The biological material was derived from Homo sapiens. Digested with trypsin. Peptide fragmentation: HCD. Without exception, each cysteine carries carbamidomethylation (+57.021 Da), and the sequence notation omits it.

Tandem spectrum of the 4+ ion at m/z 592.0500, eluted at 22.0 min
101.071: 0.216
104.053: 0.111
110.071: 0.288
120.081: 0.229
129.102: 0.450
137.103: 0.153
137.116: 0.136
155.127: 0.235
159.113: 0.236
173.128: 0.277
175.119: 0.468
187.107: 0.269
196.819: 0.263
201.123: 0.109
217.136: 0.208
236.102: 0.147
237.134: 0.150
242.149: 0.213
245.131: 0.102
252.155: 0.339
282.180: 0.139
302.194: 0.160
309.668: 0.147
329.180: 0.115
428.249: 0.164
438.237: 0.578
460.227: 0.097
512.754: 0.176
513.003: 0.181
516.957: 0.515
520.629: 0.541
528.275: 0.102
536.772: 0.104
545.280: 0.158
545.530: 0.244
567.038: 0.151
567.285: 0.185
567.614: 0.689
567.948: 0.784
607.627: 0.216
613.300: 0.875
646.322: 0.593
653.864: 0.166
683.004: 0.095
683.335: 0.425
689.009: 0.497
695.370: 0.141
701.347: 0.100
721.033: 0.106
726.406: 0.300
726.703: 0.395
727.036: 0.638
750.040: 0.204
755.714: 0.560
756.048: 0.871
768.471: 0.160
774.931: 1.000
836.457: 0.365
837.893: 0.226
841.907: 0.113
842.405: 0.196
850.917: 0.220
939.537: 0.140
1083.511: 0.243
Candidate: VSLQ[Deamidated]VHPDRVGEGDKEDATRR (leaning, 75%); alternatively VSLQVHPDRVGEGDKEDATRR at M+1 (doubtful, 15%)
From protein: DnaJ homolog subfamily C member 9 (DNAJC9, Q8WXX5)
Residues: 38-58
Protein's organism: Homo sapiens
Peak identities for the leading candidate: y16+++ 613.300, y20+++ 756.048, y15+++ M+1 567.948, y15+++ 567.614, y19+++ 727.036, y17+++ 646.322, y7++ 438.237, y1+ 175.119, y4++ 252.155, imm. H 110.071, b2+ 187.107, a2+ 159.113, y15++ 850.917, y15-NH3++ 842.405, y20++++ 567.285, y5++ 309.668, b3-H2O+ 282.180, y15-H2O++ 841.907